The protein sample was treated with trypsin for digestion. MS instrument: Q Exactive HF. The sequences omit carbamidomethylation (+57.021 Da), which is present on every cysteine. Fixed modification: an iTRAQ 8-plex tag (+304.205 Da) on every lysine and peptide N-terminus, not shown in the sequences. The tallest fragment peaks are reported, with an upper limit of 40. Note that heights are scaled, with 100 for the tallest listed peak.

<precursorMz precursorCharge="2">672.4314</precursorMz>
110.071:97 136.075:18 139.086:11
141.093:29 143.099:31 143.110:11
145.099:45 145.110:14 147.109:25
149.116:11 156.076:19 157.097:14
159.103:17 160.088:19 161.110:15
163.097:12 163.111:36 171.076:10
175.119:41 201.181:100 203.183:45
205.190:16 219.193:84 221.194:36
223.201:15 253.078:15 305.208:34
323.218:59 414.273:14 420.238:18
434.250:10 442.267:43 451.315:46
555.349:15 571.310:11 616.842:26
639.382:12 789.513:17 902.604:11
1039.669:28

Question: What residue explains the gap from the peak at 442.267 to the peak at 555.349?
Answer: The distance between the peaks is 113.082, which fits the residue mass of leucine or isoleucine (L/I), 113.084.

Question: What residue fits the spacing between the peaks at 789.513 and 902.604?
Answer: The peaks are 113.091 apart, matching leucine or isoleucine (L/I) with residue mass 113.084.

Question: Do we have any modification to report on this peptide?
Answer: None to report.

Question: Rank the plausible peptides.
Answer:
- HLGPALK (confidence 90%)

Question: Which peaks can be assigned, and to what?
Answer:
110.071,Imm-H
305.208,intact tag
414.273,a1
442.267,b1
451.315,y1
555.349,b2
789.513,y5
902.604,y6

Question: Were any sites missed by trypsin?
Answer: Missed cleavages: none.